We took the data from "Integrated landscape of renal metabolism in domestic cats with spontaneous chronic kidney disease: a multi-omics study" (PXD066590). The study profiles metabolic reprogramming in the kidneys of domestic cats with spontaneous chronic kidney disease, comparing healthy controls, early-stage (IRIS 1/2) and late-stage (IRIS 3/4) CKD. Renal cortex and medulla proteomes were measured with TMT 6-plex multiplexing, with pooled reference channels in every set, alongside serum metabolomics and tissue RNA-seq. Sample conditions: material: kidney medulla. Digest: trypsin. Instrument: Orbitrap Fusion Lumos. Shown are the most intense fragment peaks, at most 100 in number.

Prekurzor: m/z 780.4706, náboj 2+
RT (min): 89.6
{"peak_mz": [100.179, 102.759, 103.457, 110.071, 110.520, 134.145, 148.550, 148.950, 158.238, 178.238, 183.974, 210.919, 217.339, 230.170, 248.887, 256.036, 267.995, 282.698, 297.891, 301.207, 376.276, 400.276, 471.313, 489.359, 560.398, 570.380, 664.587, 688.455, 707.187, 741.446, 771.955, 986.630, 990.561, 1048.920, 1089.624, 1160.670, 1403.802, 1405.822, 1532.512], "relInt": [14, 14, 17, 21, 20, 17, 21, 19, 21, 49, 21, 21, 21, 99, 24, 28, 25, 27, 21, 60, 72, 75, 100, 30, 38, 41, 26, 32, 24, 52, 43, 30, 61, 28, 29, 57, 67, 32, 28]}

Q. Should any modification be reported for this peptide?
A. Yes, namely a TMT 6/10/11-plex tag on the N-terminus, carbamidomethylation on C6 and a TMT 6/10/11-plex tag on K10.

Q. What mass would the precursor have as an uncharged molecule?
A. Neutral mass = 2 × (m/z − 1.00728) = 1558.927 Da.

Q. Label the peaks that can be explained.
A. 376.276 y1 +K[TMT6plex], 489.359 y2 +L, 560.398 y3 +A, 1089.624 y8, 471.313 b2 +[TMT6plex]-LQ, 741.446 b5 +QAA, 771.955 precursor-NH3^2, 230.170 tag ion

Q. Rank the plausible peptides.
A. [TMT6plex]-LQQAAC[Carbamidomethyl]VALK[TMT6plex] (confidence 0.99)